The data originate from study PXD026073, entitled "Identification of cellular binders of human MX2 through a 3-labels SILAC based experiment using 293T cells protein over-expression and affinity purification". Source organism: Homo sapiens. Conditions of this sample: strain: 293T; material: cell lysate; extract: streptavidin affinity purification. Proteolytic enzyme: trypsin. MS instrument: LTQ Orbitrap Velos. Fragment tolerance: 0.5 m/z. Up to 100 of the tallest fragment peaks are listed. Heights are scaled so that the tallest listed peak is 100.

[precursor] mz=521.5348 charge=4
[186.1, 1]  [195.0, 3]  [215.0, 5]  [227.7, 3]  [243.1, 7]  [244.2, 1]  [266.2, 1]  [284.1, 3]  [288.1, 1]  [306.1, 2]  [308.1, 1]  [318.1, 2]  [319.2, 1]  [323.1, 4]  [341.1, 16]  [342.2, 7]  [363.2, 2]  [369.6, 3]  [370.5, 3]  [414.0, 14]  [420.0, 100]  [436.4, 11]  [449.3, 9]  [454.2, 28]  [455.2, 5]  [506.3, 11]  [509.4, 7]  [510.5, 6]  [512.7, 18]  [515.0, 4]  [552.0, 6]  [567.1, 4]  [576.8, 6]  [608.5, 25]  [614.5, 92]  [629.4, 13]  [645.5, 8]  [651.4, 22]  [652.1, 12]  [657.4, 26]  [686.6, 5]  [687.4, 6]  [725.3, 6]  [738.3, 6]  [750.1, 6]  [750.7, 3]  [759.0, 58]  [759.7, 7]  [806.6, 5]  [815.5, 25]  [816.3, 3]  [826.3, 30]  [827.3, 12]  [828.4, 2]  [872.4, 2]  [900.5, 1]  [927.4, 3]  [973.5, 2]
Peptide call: IELK[+57.0215]GIDFKEDGNILGHK
Probability: 40%
Lower-ranked matches: [+57.0215]-IELKGIDFKEDGNILGHK 20%; IELKGID[+57.0215]FKEDGNILGHK 10%
Same sequence; the site is what is uncertain.
Assignments (top candidate):
284.1  y2
341.1  y3
454.2  y4
227.7  y4++
738.3  y7
629.4  y11++
420.0  y11+++
614.5  y16+++
657.4  y17+++
243.1  b2
826.3  b7
449.3  b11+++
759.0  b13++
506.3  b13+++
815.5  b14++
323.1  y3-H2O
608.5  y16-H2O+++
215.0  a2
414.0  b7++ or y11-H2O+++
455.2  y4 iso1
827.3  b7 iso1